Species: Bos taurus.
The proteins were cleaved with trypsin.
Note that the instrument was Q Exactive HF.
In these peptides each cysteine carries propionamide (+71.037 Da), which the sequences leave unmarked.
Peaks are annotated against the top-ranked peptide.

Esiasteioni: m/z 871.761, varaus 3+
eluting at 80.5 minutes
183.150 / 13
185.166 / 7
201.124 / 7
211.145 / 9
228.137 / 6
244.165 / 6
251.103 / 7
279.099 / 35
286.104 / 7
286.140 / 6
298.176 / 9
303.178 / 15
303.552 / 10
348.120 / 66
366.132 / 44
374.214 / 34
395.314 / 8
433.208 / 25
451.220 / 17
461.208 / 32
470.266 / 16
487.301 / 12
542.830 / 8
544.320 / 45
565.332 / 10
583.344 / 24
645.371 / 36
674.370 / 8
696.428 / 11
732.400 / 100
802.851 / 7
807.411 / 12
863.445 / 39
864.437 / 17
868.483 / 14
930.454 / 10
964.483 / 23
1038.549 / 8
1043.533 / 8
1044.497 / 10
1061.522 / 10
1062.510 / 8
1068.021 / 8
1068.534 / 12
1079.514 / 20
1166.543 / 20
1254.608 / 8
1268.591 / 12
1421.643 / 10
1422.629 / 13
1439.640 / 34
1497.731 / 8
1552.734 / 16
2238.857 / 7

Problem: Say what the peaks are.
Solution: 303.178 y(2) +QR; 374.214 y(3) +A; 487.301 y(4) +L; 544.320 y(5) +G; 645.371 y(6) +T; 732.400 y(7) +S; 863.445 y(8) +M; 964.483 y(9) +T; 1079.514 y(10) +D; 1166.543 y(11) +S; 1439.640 y(14) +GDT; 1552.734 y(15) +L; 1068.021 y(21)(2+); 279.099 b(2) +YD; 366.132 b(3) +S; 470.266 y(4)-NH3; 1061.522 y(10)-H2O; 1421.643 y(14)-H2O; 1422.629 y(14)-NH3; 348.120 b(3)-H2O; 461.208 b(4)-H2O; 930.454 b(9)-H2O; 1043.533 b(10)-H2O; 251.103 a(2); 183.150 internal-IP-CO; 201.124 internal-SI; 211.145 internal-IP; 286.140 internal-LGD; 298.176 internal-SIP; 583.344 internal-PLSTAL

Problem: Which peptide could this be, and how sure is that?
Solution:
1) YDSIPLSTALLGDTSDTMSTGLAQR (confidence 0.99)

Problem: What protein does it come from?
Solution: Proteasome assembly chaperone 4 (PSMG4, F1MDD0), residues 58 to 82.

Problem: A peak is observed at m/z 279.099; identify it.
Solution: The ion b(2) gives the peak at m/z 279.099; it corresponds to the first 2 residues (YD), charge 1+.

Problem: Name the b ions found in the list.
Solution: b2 and b3.